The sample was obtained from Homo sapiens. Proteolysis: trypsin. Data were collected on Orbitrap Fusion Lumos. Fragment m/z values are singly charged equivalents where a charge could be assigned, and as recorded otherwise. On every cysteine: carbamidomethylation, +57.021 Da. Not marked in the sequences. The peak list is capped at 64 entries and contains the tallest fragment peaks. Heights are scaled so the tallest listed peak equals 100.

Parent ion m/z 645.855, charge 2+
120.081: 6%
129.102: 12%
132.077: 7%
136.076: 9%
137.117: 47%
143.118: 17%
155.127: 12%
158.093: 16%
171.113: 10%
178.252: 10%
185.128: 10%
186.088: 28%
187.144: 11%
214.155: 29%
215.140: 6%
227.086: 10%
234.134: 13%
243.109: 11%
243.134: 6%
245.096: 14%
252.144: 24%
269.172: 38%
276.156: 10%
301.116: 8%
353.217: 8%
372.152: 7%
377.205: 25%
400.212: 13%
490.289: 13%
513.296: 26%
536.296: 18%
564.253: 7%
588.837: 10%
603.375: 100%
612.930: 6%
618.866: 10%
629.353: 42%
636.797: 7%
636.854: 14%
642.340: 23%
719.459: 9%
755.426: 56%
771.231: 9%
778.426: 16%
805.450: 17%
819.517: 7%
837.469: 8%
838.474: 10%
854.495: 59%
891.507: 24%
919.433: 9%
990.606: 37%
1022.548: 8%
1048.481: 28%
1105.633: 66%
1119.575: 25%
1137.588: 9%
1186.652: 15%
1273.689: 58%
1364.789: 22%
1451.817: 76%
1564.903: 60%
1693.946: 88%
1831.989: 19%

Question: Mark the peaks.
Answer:
y9: 1105.633
y7: 854.495
y6: 755.426
y1-H2O: 137.117
y2: 269.172
y8: 990.606
b2: 186.088
y4: 513.296
b10-NH3: 1119.575
b8: 891.507
y2-NH3: 252.144
y5: 642.340
b5: 536.296
a2: 158.093
b7: 778.426
prec-H2O++: 636.854
y3: 400.212
y1: 155.127
y10++: 588.837
b9: 1022.548
b3: 301.116
y7-NH3: 837.469

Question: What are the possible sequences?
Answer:
  NADK[Label:13C(6)15N(2)]VLELMNK[Label:13C(6)15N(2)] (0.99)

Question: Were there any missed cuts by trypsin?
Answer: Zero.

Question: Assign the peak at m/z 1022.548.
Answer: The ion at m/z 1022.548 is b9, corresponding to the first 9 residues (NADKVLELM), charge 1+.

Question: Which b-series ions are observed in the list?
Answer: b2, b3, b5, b7, b8 and b9.